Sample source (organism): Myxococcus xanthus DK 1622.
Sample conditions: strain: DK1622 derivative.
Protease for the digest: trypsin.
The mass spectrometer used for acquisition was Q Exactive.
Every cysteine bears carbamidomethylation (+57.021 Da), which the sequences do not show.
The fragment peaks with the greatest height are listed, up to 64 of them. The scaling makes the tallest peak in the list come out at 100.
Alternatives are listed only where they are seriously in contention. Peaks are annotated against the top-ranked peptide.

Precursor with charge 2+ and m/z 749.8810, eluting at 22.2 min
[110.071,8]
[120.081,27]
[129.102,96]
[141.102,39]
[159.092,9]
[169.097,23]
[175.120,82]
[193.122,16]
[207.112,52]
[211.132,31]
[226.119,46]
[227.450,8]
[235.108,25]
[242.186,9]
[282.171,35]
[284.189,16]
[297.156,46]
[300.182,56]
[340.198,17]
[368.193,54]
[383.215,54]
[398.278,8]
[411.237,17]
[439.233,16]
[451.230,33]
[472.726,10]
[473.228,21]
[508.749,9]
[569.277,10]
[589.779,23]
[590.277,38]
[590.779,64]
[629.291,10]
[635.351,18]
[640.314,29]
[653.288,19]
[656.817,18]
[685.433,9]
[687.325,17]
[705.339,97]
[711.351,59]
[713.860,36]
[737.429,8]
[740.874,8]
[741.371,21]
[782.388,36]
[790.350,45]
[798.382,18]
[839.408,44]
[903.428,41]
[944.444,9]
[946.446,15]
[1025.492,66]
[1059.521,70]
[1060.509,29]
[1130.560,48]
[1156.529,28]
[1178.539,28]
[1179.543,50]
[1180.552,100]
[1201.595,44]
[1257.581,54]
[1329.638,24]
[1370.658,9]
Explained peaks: 175.120 is y(1), 383.215 is y(3), 569.277 is y(5), 640.314 is y(6), 711.351 is y(7), 839.408 is y(8), 1025.492 is y(9), 1156.529 is y(10), 1257.581 is y(11), 629.291 is y(11)++, 1370.658 is y(12), 242.186 is b(2), 740.874 is precursor-H2O++, 741.371 is precursor-NH3++, 110.071 is imm(H), 159.092 is imm(W)
Assignment: KLTMWQAAADAHR
Confidence: confident
PTMs: none
Formula: C65H103N21O18S
Precursor mass error: -2.4 ppm
Share of listed intensity explained: 24%
Bond coverage: 10 of 12
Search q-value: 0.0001
Source protein: Lipoprotein (MXAN_6709, Q1CXP7)
Protein positions: 158-170
Taxon: Myxococcus xanthus
Neutral mass: 1497.747 Da
Residues the ladder does not order: A9-D10, A11-H12